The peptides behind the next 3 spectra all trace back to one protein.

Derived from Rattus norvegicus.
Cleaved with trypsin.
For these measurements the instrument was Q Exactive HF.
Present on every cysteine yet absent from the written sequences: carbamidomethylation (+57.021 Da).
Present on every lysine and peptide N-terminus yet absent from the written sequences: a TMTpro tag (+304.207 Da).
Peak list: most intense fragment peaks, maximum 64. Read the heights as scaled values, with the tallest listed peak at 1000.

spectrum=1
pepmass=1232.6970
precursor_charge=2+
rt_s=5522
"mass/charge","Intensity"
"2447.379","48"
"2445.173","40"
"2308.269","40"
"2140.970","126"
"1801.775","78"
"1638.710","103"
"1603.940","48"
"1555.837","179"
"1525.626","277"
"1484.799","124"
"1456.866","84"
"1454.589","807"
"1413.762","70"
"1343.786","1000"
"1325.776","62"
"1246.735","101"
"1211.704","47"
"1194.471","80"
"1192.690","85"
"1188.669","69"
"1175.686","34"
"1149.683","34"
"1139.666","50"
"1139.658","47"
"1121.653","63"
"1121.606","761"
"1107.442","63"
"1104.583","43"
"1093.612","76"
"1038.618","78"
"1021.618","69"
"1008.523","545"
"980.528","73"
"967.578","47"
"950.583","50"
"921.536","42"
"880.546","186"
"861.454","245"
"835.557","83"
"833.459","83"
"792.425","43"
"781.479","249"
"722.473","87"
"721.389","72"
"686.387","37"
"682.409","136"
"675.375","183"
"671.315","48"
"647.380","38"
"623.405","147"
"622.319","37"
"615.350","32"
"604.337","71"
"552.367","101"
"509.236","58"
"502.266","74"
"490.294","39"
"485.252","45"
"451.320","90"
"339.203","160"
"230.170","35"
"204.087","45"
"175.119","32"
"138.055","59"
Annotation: 451.320 -> y1 | 490.294 -> b2 | 509.236 -> internal PPQAD | 552.367 -> y2 | 604.337 -> b3 | 622.319 -> internal PPQADI | 623.405 -> y3 | 647.380 -> a4 | 675.375 -> b4 | 722.473 -> y4 | 833.459 -> a5 | 835.557 -> y5 | 861.454 -> b5 | 950.583 -> y6 | 980.528 -> a6 | 1008.523 -> b6 | 1021.618 -> y7 | 1093.612 -> a7 | 1104.583 -> b7-NH3 | 1121.606 -> b7 | 1149.683 -> y8 | 1246.735 -> y9 | 1325.776 -> y10-H2O | 1343.786 -> y10 | 1456.866 -> y11 | 1603.940 -> y12
Ranked matches:
1. GQNAWFLPPQADIVATK: very strong
Likely co-fragmented peptide: YTIVVSATASDAAPLQYLAPYSGCSMGEYFR, 3+, precursor 1231.60. Ions: 175.119 -> y1 | 485.252 -> y3 | 671.315 -> y5 | 682.409 -> b3 | 781.479 -> b4 | 880.546 -> b5 | 967.578 -> b6 | 1038.618 -> b7 | 1139.666 -> b8

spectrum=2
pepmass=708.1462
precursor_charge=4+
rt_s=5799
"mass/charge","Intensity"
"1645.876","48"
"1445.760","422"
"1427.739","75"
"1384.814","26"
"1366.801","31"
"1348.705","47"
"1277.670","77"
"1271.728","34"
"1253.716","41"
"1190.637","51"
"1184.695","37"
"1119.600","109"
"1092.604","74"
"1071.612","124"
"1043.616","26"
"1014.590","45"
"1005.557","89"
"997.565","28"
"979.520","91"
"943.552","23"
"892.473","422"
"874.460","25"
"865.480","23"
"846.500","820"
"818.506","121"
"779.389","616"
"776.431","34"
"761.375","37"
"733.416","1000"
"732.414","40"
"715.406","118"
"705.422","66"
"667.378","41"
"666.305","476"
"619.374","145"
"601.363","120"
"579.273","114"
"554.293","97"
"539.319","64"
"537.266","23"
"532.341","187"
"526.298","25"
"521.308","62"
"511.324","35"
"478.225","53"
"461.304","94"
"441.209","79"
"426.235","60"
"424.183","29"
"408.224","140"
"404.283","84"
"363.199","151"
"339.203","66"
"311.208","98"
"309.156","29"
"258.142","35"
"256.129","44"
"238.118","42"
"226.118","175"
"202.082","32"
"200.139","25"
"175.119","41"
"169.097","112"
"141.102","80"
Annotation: 141.102 -> internal PA-CO | 169.097 -> internal PA | 175.119 -> y1 | 202.082 -> internal SN | 226.118 -> internal PAG | 238.118 -> internal PAS-H2O | 256.129 -> internal PAS | 258.142 -> internal GIS | 339.203 -> internal LPAG | 363.199 -> y3 | 404.283 -> b1 | 426.235 -> internal PAGIS | 441.209 -> internal PASAN | 461.304 -> b2 | 478.225 -> y4 | 532.341 -> b3 | 539.319 -> internal PAGISL | 554.293 -> internal PASANL | 579.273 -> y5 | 601.363 -> b4-H2O | 619.374 -> b4 | 666.305 -> y6 | 705.422 -> a5 | 715.406 -> b5-H2O | 733.416 -> b5 | 761.375 -> y7-H2O | 779.389 -> y7 | 818.506 -> a6 | 846.500 -> b6 | 874.460 -> y8-H2O | 892.473 -> y8 | 943.552 -> b7 | 997.565 -> b8-NH3 | 1005.557 -> y9 | 1014.590 -> b8 | 1043.616 -> a9 | 1071.612 -> b9 | 1119.600 -> y10 | 1184.695 -> b10 | 1190.637 -> y11 | 1253.716 -> b11-H2O | 1271.728 -> b11 | 1277.670 -> y12 | 1348.705 -> y13 | 1366.801 -> b12-H2O | 1384.814 -> b12 | 1427.739 -> y14-H2O | 1445.760 -> y14 | 1645.876 -> y16
Ranked matches:
1. VGASNLPAGISLPASANLLLSTDSTR: very strong

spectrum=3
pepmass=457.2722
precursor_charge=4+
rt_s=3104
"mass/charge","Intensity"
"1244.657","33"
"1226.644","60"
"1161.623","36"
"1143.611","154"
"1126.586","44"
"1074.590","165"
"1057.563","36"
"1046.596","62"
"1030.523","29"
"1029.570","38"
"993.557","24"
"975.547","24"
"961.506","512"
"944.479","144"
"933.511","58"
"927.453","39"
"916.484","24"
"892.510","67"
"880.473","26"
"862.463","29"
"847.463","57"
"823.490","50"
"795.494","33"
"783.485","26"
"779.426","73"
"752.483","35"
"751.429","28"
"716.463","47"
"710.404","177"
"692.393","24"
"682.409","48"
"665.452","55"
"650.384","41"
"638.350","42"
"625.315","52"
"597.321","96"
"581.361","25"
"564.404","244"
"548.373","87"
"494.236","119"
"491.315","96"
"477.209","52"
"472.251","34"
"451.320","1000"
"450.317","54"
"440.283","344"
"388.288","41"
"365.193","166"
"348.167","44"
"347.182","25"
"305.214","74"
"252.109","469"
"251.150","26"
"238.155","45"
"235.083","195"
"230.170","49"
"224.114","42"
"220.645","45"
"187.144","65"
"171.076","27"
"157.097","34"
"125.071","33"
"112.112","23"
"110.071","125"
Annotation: 110.071 -> immonium H | 251.150 -> internal HL | 305.214 -> cleaved tag | 451.320 -> y1 | 472.251 -> b5-H2O²⁺ | 564.404 -> y2 | 665.452 -> y3 | 752.483 -> y4 | 933.511 -> a5 | 944.479 -> b5-NH3 | 961.506 -> b5 | 1046.596 -> a6 | 1057.563 -> b6-NH3 | 1074.590 -> b6 | 1143.611 -> b7-H2O | 1161.623 -> b7 | 1244.657 -> b8-H2O
Ranked matches:
1. NHLEYLSTLK: very strong

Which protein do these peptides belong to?
Amino acid transporter heavy chain SLC3A2 (Slc3a2, Q794F9).

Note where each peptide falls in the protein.
NHLEYLSTLK (139-148), GQNAWFLPPQADIVATK (207-223), VGASNLPAGISLPASANLLLSTDSTR (472-497).

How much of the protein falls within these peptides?
10% (53 of 527 residues).